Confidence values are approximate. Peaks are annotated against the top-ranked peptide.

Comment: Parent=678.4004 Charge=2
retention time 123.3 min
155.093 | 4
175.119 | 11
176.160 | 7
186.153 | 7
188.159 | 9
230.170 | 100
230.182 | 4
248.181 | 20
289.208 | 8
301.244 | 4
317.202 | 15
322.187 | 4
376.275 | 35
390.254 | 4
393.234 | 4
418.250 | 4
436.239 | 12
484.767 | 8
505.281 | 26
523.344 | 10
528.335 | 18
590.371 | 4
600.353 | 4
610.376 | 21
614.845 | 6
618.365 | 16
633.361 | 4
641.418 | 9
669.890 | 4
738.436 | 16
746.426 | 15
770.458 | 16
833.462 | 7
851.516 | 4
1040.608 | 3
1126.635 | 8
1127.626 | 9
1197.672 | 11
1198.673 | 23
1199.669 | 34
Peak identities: y1 at 376.275 | y2 at 523.344 | y3 at 610.376 | y4 at 738.436 | y5 at 851.516 | b1 at 317.202 | b2 at 418.250 | b3 at 505.281 | b4 at 618.365 | b5 at 746.426 | b6 at 833.462 | b4-H2O at 600.353 | a1 at 289.208 | a2 at 390.254 | a4 at 590.371 | p-NH3 2+ at 669.890 | intact tag at 230.170
Best match: [+229.1629]-STSIQSFK[+229.1629] 99%
Modifications: a TMT 6/10/11-plex tag on the N-terminus and a TMT 6/10/11-plex tag on K8
Calculated mass: 1354.7862 Da
Error: +0.0 ppm
Backbone bonds with an ion: 7 of 7

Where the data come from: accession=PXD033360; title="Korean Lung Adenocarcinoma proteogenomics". The sample is from Homo sapiens. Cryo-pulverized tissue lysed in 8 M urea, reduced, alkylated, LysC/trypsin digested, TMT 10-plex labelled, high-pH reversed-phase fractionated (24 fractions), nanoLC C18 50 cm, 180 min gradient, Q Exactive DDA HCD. Conditions of this sample: material: lung tissue; clinical group: never-smoker lung adenocarcinoma without EGFR or ALK alteration; extract: tryptic peptides, high-pH reversed-phase fraction, global proteome; fraction: 13. The peptides result from digestion with trypsin. The measurements used Q Exactive as the mass spectrometer and HCD for fragmentation.